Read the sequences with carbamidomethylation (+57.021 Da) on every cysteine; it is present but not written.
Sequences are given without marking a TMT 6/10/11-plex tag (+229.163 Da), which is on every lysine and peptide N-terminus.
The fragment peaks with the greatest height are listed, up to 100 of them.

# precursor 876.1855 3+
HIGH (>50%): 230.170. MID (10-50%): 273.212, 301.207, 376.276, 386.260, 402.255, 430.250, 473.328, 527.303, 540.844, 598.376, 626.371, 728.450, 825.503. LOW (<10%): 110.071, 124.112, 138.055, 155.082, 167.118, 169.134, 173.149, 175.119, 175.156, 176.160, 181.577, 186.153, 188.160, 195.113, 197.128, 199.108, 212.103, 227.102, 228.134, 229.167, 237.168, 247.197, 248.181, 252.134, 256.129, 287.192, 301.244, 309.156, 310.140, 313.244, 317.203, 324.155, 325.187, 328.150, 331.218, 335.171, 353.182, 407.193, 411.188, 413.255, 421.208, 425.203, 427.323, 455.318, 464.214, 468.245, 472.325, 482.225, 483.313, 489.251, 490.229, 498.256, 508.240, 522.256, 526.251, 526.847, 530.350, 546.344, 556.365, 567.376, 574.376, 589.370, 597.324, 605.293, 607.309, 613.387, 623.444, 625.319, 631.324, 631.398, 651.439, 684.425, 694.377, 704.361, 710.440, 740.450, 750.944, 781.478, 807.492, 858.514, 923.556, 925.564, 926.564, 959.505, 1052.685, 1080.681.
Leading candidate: AEPVPKPPPETTVPPGTPK, probability 99%
PTMs: only the fixed ones | Chemical formula: C113[13C]12H203N24[15N]3O33 | Bond coverage: 13 of 18 | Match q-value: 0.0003 | Protein: Protein bassoon (Bsn, O88737) | Neutral mass: 2625.535 Da | Residues the ladder does not order: P5-K6, P8-E10, T11-V13
Peak labels:
m/z 155.082: int(PG)
m/z 167.118: int(PP-CO)
m/z 169.134: int(PV-CO)
m/z 195.113: int(PP)
m/z 197.128: int(PV)
m/z 199.108: int(TP)
m/z 227.102: int(EP)
m/z 230.170: whole tag
m/z 237.168: y2²⁺
m/z 252.134: int(PPG)
m/z 256.129: int(PGT)
m/z 273.212: a1
m/z 301.207: b1
m/z 310.140: int(PET-H2O)
m/z 324.155: int(PPE)
m/z 328.150: int(PET)
m/z 353.182: int(PPGT)
m/z 376.276: y1
m/z 402.255: a2
m/z 413.255: y6²⁺
m/z 421.208: int(PPPE)
m/z 425.203: int(PPET)
m/z 430.250: b2
m/z 455.318: y2-H2O
m/z 473.328: y2
m/z 522.256: int(PPPET)
m/z 526.251: int(PPETT)
m/z 527.303: b3
m/z 540.844: b6²⁺
m/z 556.365: y3-H2O
m/z 574.376: y3
m/z 589.370: b7²⁺
m/z 598.376: a4
m/z 613.387: y4-H2O
m/z 625.319: int(PPETTV)
m/z 626.371: b4
m/z 631.398: y4
m/z 651.439: int(PVPK)
m/z 710.440: y5-H2O
m/z 728.450: y5
m/z 750.944: b10²⁺
m/z 807.492: y6-H2O
m/z 825.503: y6
m/z 1052.685: a6
m/z 1080.681: b6

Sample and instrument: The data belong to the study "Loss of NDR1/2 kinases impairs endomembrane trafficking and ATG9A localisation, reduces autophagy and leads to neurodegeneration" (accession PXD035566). Source species: Mus musculus. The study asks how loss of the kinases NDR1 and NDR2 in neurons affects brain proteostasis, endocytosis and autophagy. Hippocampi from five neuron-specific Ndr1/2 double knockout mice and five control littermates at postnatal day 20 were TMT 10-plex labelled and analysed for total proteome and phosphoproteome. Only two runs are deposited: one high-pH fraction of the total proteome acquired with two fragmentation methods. Sample details: strain: C57BL/6J background; material: hippocampus; time: postnatal day 20; extract: total proteome (phospho-enrichment flow-through), high-pH reversed-phase fraction; tmt mix: 5 control and 5 Ndr1/2 double knockout hippocampi; fraction: high-pH fraction 4. enzyme=trypsin. MS/MS on Orbitrap Eclipse, fragmentation by HCD.